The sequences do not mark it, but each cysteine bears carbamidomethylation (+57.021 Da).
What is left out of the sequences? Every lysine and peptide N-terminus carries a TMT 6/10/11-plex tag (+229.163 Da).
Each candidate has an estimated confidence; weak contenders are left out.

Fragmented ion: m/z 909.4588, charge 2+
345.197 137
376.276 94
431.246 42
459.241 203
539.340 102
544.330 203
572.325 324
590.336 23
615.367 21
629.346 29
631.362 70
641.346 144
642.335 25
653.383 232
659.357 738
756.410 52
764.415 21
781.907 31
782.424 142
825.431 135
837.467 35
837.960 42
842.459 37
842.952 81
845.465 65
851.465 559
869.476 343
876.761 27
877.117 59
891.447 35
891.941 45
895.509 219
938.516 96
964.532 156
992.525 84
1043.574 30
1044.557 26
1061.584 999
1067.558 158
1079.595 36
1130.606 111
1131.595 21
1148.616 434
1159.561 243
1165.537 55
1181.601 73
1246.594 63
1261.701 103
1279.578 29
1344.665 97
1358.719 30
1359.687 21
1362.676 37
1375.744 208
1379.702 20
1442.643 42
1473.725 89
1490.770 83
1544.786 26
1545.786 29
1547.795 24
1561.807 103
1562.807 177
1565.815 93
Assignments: 345.197 [b1], 376.276 [y1], 431.246 [a2], 459.241 [b2], 539.340 [y2], 544.330 [a3], 572.325 [b3], 631.362 [a4], 641.346 [b4-H2O], 642.335 [b4-NH3], 653.383 [y3], 659.357 [b4], 756.410 [b5], 764.415 [y4-H2O], 782.424 [y4], 825.431 [b6-H3PO4], 895.509 [y5], 938.516 [b7-H3PO4], 964.532 [y6-H3PO4], 1061.584 [y7-H3PO4], 1067.558 [b8-H3PO4], 1148.616 [y8-H3PO4], 1159.561 [y7], 1165.537 [b8], 1181.601 [b9-H3PO4], 1246.594 [y8], 1261.701 [y9-H3PO4], 1279.578 [b9], 1344.665 [b10-H3PO4], 1359.687 [y9], 1375.744 [y10-H3PO4], 1442.643 [b10], 1473.725 [y10]
Match: DNISPS[Phospho]LENYK (prob. 0.99)
Error: +0.9 ppm | Matched intensity: 71% | Cleavages seen: 10 of 10 | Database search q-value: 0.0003 | Protein's organism: Plasmodium falciparum | Precursor neutral mass: 1816.903 Da | Residues whose order the peaks leave open: none

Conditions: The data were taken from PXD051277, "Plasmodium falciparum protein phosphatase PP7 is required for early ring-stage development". Species sampled: Plasmodium falciparum 3D7. For digestion, trypsin was used. Acquisition: CID on Orbitrap Eclipse.